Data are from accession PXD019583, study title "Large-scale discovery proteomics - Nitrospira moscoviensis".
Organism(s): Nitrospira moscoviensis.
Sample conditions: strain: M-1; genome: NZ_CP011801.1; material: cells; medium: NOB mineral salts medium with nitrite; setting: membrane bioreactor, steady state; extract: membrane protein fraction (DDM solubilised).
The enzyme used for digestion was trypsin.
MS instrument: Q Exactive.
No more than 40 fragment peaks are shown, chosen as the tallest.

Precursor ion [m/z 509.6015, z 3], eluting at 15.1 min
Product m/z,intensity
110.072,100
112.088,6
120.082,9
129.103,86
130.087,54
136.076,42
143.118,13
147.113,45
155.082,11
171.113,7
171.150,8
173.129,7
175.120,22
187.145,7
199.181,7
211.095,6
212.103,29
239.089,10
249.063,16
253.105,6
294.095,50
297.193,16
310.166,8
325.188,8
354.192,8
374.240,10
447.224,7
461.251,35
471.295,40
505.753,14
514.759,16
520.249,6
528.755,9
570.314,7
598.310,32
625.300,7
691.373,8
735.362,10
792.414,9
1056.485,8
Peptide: [+27.9949]-LYRHHTGYPGGLK (prob. 0.85); or another sequence or form (prob. 0.15)
Mods: formylation on the N-terminus
Precursor mass error: +2.4 ppm
Matched intensity: 74%
Backbone bonds with an ion: 8 of 12
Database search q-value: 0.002
Source protein: Large ribosomal subunit protein uL13 (rplM, A0A0K2GC42)
Protein positions: 73-85
Peaks accounted for: imm H 110.072; imm R-NH3 112.088; y1-H2O 129.103; y1-NH3 130.087; imm Y 136.076; internal GL-CO 143.118; y1 147.113; internal PG 155.082; internal GL 171.113; internal PGG 212.103; internal PGGL 325.188; y4 374.240; b7^2+ 447.224; b3 461.251; y5 471.295; b8-NH3^2+ 520.249; b8^2+ 528.755; a4 570.314; b4 598.310; b11-H2O^2+ 625.300; y7 691.373; b5 735.362; y8 792.414; b8 1056.485